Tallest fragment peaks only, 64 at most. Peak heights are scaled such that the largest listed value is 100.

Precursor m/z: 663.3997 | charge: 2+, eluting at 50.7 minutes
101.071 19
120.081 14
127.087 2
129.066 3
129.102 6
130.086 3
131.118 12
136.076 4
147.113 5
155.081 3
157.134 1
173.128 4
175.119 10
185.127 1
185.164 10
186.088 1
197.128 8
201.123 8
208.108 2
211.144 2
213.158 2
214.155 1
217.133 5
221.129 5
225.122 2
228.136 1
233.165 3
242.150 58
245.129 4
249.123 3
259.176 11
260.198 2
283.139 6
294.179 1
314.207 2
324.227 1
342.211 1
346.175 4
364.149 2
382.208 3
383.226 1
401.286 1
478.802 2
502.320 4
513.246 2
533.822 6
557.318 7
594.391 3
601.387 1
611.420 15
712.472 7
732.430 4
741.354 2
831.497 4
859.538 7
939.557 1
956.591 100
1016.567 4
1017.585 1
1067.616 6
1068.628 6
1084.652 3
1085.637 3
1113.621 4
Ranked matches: {"GALQPFTPLLLR": 0.99}
Mods: none
Chemical formula: C63H104N16O15
Bonds covered: 8 of 11
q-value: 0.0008
Precursor neutral mass: 1324.785 Da
Order not shown by the fragments: G1-A2, P8-L9
Explained peaks:
a2+ 101.071
immonium F 120.081
b2+ 129.066
AL-CO internal 157.134
y1+ 175.119
AL internal 185.127
PL internal 211.144
a3+ 214.155
PF-CO internal 217.133
FT-CO internal 221.129
b3+ 242.150
PF internal 245.129
FT internal 249.123
PLL internal 324.227
PFT internal 346.175
y3+ 401.286
y8++ 478.802
y9-H2O++ 533.822
y5-NH3+ 594.391
y5+ 611.420
y6+ 712.472
y7+ 859.538
y8-NH3+ 939.557
y8+ 956.591
y9-NH3+ 1067.616
y9-NH3+ iso1 1068.628
y9+ 1084.652

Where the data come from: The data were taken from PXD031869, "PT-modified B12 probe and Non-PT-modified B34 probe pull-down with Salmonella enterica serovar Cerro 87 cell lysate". Derived from Salmonella enterica subsp. enterica serovar Cerro. The sample: strain: Cerro 87; material: cell lysate pull-down; medium: LB; treatment: PT-modified DNA probe B12 pull-down. For digestion, trypsin was used. Instrument: Q Exactive.